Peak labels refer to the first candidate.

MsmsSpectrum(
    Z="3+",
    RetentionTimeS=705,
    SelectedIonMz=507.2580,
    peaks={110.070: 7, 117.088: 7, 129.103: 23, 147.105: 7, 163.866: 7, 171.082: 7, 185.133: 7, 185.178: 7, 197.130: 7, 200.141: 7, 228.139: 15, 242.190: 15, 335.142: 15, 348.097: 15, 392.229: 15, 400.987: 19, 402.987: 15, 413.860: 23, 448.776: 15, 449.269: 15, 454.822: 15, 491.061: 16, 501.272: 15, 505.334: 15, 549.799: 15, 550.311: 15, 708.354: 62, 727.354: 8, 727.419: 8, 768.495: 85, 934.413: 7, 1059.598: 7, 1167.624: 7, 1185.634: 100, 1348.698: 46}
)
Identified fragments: y7²⁺ 392.23; y8²⁺ +L 448.78; y10²⁺ +SD 549.80; y11 +S 1185.63; y12 +Y 1348.70; y11-H2O 1167.62
Potential peptides:
1. NGYSSDLGARPLNR - very likely
Mods: none
Molecular formula: C63H102N22O22
Calculated mass: 1518.7539 Da
Error: -1.1 ppm
Share of listed intensity explained: 30%
Bonds covered: 5 of 13
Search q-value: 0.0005
Precursor neutral mass: 1518.752 Da

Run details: Recorded for this sample: organism: Schwanniomyces etchellsii; strain: CECT 11406; material: yeast cells. The peptides result from digestion with trypsin. Instrument of acquisition: TripleTOF 6600+.